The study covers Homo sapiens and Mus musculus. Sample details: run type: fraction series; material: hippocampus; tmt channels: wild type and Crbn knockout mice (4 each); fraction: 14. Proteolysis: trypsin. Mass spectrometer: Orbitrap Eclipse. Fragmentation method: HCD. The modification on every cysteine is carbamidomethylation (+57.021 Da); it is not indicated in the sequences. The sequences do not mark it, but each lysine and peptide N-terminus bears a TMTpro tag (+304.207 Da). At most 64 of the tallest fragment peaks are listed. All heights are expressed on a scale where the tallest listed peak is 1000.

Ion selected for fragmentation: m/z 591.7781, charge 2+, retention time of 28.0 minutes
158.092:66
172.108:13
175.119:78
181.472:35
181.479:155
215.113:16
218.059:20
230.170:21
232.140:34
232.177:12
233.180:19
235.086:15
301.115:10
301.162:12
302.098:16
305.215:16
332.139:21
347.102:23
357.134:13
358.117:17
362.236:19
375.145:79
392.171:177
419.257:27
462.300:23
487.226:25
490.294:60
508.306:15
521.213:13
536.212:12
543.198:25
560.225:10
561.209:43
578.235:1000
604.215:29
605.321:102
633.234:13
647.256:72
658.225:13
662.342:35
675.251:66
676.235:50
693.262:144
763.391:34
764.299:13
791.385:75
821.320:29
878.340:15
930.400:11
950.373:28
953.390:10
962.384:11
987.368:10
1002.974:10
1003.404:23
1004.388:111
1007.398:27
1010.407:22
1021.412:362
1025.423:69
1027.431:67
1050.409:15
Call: GGAN[Deamidated]GECGR
Certainty: 99%
Modifications: deamidation on N4 | Formula: C39[13C]7H76N14[15N]2O18S | Calculated mass: 1181.5420 Da | Precursor mass error: -0.3 ppm | Bond coverage: 8 of 8 | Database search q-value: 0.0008 | From protein: Potassium/sodium hyperpolarization-activated cyclic nucleotide-gated channel 2 (Hcn2, O88703) | Residues: 76-84 | Observed mass: 1181.542 Da
Fragment matches:
158.092,y1-NH3
175.119,y1
215.113,y2-NH3
218.059,internal-CG
232.140,y2
301.115,internal-GAN[Deamidated]G
302.098,internal-N[Deamidated]GE
305.215,whole tag
347.102,internal-GEC
362.236,b1
375.145,y3-NH3
392.171,y3
419.257,b2
462.300,a3
490.294,b3
521.213,y4
560.225,y5-H2O
561.209,y5-NH3
578.235,y5
605.321,b4
662.342,b5
675.251,y6-H2O
676.235,y6-NH3
693.262,y6
763.391,a6
764.299,y7
791.385,b6
821.320,y8